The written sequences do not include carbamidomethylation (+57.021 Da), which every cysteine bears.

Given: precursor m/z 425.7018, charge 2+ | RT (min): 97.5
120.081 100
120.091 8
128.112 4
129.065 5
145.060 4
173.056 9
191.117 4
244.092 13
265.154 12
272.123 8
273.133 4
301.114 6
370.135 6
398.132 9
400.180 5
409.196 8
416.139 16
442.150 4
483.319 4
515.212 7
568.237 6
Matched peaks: {"120.081": "Imm-F", "416.139": "b5", "244.092": "b3", "265.154": "y2", "173.056": "b2", "398.132": "b5-H2O", "272.123": "int(GDV)", "515.212": "b6", "568.237": "b7-H2O", "301.114": "b4", "129.065": "int(GA)", "145.060": "a2"}
Putative peptide: DGAGDVAFV
Confidence in the match: 0.99
Modifications: none
Molecular formula: C37H55N9O14
Theoretical neutral mass: 849.3868 Da
Precursor error: +2.6 ppm
Bonds covered: 6 of 8
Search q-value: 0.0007
Source protein: Serotransferrin (TF, P02787)
Protein positions: 216-224
Organism: Homo sapiens
Order not fixed by the main ion series: D1-G2, F8-V9

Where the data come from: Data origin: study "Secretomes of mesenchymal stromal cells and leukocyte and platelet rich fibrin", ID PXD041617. Sampled organism(s): Homo sapiens. Cleaved with trypsin. These are HCD spectra acquired on LTQ Orbitrap Elite.